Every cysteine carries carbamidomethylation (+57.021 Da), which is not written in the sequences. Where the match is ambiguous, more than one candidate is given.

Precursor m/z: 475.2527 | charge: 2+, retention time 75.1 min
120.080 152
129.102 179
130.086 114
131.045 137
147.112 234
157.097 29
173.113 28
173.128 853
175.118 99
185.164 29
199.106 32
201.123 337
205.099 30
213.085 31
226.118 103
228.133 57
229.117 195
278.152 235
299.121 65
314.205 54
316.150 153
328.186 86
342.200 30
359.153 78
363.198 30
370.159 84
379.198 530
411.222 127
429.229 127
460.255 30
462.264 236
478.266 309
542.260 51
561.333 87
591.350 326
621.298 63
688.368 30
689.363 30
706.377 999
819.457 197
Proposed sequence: (carb)-SLDLVTMK, probability 99%
Elemental formula: C40H72N10O14S | Monoisotopic mass: 948.4950 Da | Precursor mass error: -4.4 ppm | Bonds covered: 7 of 7 | Precursor neutral mass: 948.491 Da
What each peak is: 706.377 y6, 173.128 internal VT-28, 379.198 y3, 201.123 internal VT, 591.350 y5, 478.266 y4, 278.152 y2, 147.112 y1, 819.457 y7, 229.117 internal LD, 129.102 y1-18, 131.045 b1, 429.229 internal DLVT, 130.086 y1-17, 226.118 b2-18, 328.186 internal DLV, 359.153 b3, 314.205 internal LVT, 460.255 y4-18, 342.200 internal LDL, 688.368 y6-18

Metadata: The sample was sourced from Homo sapiens. Experimental condition: run type: fraction series; strain: HEK293; material: cells; dose: 1 mg peptide; fraction: 01. The digestion used trypsin. Fragmentation = HCD.